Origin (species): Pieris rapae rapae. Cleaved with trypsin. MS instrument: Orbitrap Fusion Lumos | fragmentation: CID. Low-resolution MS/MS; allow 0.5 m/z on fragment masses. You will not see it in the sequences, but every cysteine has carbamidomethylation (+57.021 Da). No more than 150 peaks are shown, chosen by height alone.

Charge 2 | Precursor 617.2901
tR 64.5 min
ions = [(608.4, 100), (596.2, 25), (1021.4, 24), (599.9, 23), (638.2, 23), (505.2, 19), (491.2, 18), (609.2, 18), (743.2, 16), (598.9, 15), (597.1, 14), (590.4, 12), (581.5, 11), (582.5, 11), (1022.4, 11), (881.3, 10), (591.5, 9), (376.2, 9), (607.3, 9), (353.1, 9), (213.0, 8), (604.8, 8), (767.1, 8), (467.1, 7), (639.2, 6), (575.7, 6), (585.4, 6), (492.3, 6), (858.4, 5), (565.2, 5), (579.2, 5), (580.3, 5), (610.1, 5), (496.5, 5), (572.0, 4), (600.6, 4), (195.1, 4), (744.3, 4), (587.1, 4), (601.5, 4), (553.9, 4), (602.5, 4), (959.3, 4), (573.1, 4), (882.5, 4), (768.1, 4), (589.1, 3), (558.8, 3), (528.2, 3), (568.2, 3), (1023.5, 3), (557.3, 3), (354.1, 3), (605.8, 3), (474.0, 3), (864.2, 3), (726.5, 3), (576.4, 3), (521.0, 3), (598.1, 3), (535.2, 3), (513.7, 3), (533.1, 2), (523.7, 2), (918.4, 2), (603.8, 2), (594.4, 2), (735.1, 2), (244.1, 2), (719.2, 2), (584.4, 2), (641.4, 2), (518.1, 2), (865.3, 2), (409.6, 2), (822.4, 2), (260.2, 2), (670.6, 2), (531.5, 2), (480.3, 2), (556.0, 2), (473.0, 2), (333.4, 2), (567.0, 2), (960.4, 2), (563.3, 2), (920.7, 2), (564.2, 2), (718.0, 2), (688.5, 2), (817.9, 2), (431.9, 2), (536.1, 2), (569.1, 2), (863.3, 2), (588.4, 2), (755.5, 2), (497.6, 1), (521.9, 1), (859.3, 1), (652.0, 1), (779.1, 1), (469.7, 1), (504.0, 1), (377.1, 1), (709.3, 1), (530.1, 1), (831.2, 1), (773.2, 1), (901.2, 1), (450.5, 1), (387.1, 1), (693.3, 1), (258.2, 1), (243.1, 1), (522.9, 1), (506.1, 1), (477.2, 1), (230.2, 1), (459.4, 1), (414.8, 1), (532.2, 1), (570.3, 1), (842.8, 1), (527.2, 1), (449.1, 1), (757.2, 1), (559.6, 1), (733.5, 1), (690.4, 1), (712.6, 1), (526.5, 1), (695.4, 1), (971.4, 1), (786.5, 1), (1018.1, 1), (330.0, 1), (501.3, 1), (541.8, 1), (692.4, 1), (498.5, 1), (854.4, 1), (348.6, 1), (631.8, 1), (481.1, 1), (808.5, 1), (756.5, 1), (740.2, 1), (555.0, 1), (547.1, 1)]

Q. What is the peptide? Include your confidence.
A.
1. [-17.0265]-QIQNEFDTQK [99%]

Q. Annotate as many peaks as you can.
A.
353.1: b(3)
354.1: b(3) isotope
376.2: y(3)
377.1: y(3) isotope
467.1: b(4)
491.2: y(4)
492.3: y(4) isotope
505.2: y(8)(2+)
568.2: a(5)
579.2: b(5)-NH3
596.2: b(5)
608.4: p-H2O(2+)
638.2: y(5)
639.2: y(5) isotope
743.2: b(6)
744.3: b(6) isotope
858.4: b(7)
859.3: b(7) isotope
881.3: y(7)
959.3: b(8)
960.4: b(8) isotope